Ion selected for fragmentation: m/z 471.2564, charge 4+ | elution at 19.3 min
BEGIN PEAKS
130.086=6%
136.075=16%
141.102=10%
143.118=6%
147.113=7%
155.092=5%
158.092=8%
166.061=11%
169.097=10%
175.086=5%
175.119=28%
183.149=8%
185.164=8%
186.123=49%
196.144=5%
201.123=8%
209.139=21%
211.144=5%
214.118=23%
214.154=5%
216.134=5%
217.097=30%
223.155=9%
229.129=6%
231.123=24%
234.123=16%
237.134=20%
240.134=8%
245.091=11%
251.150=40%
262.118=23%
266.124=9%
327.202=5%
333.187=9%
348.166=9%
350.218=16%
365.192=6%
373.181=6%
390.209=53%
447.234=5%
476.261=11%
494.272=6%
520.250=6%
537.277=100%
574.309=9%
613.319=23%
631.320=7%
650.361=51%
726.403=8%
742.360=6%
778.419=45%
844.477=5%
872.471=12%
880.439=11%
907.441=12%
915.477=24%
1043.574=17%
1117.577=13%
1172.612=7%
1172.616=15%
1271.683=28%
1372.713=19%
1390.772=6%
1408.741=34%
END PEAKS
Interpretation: FNVLHVEKHQIFGSAR
Assignment confidence: almost certain
Precursor error: -2.4 ppm | Backbone bonds with an ion: 12 of 15 | Species: Plasmodium falciparum | Neutral mass: 1880.996 Da
Peak assignments:
BEGIN PEAKS
130.086=6% (?)
136.075=16% (?)
141.102=10% (?)
143.118=6% (?)
147.113=7% (?)
155.092=5% (?)
158.092=8% (y1-NH3)
166.061=11% (?)
169.097=10% (?)
175.086=5% (?)
175.119=28% (y1)
183.149=8% (?)
185.164=8% (?)
186.123=49% (internal-NV-CO)
196.144=5% (?)
201.123=8% (?)
209.139=21% (internal-HV-CO)
211.144=5% (?)
214.118=23% (internal-NV)
214.154=5% (?)
216.134=5% (?)
217.097=30% (?)
223.155=9% (internal-LH-CO)
229.129=6% (y2-NH3)
231.123=24% (?)
234.123=16% (a2)
237.134=20% (internal-HV)
240.134=8% (?)
245.091=11% (b2-NH3)
251.150=40% (internal-LH)
262.118=23% (b2)
266.124=9% (internal-HQ)
327.202=5% (internal-NVL)
333.187=9% (y3)
348.166=9% (?)
350.218=16% (internal-VLH)
365.192=6% (?)
373.181=6% (y4-NH3)
390.209=53% (y4)
447.234=5% (?)
476.261=11% (?)
494.272=6% (internal-HVEK)
520.250=6% (y5-NH3)
537.277=100% (y5)
574.309=9% (?)
613.319=23% (?)
631.320=7% (?)
650.361=51% (y6)
726.403=8% (?)
742.360=6% (?)
778.419=45% (y7)
844.477=5% (?)
872.471=12% (?)
880.439=11% (?)
907.441=12% (?)
915.477=24% (y8)
1043.574=17% (y9)
1117.577=13% (?)
1172.612=7% (?)
1172.616=15% (y10)
1271.683=28% (y11)
1372.713=19% (?)
1390.772=6% (?)
1408.741=34% (y12)
END PEAKS

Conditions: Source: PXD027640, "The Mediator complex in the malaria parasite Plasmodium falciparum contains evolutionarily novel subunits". Derived from Plasmodium falciparum 3D7. Sample conditions: strain: 3D7; genotype: PfMed31 HA-tagged; treatment: bait: PfMed31-HA. Digested with trypsin. Acquired on Q Exactive.